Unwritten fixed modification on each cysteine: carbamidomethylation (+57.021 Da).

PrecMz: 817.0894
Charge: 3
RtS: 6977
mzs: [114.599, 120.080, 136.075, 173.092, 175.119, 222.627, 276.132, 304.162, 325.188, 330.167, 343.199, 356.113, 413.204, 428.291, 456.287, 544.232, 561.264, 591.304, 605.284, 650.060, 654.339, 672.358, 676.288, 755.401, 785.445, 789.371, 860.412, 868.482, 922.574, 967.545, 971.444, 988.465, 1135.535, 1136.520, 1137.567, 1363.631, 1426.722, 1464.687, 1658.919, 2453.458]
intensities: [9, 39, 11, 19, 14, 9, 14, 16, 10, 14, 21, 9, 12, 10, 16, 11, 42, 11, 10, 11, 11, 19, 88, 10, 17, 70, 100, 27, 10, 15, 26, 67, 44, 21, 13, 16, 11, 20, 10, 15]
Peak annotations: 175.119: y1 +R, 304.162: y2 +E, 561.264: y4 +QE, 676.288: y5 +D, 789.371: y6 +I, 860.412: y7 +A, 988.465: y8 +Q, 1135.535: y9 +F, 1363.631: y11 +DL, 1464.687: y12 +T, 173.092: b2 +TA, 343.199: b4 +LG, 456.287: b5 +I, 672.358: b7 +SE, 785.445: b8 +L, 544.232: y4-17, 971.444: y8-17, 325.188: b4-18, 654.339: b7-18, 868.482: b9-18, 967.545: b10-18, 428.291: a5, 330.167: int(ISE), 120.080: Imm-F
Candidates, best first:
#1 TALGISELTVTDLFQAIDQEER (confident)
Modifications: none | Formula: C106H173N27O39 | Precursor error: +3.3 ppm | Explained intensity: 80% | Cleavages seen: 15 of 21 | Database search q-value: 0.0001 | Neutral mass: 2448.246 Da

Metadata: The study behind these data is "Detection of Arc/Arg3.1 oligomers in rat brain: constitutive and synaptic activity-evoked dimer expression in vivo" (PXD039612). Organism of origin: Rattus norvegicus. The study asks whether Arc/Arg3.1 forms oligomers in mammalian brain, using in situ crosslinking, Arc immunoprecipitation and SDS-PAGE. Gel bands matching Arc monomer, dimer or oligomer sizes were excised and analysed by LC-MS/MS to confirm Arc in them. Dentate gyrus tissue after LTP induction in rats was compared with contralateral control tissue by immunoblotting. The digesting enzyme was trypsin. The measurements used Orbitrap Exploris 480 as the mass spectrometer and HCD for fragmentation.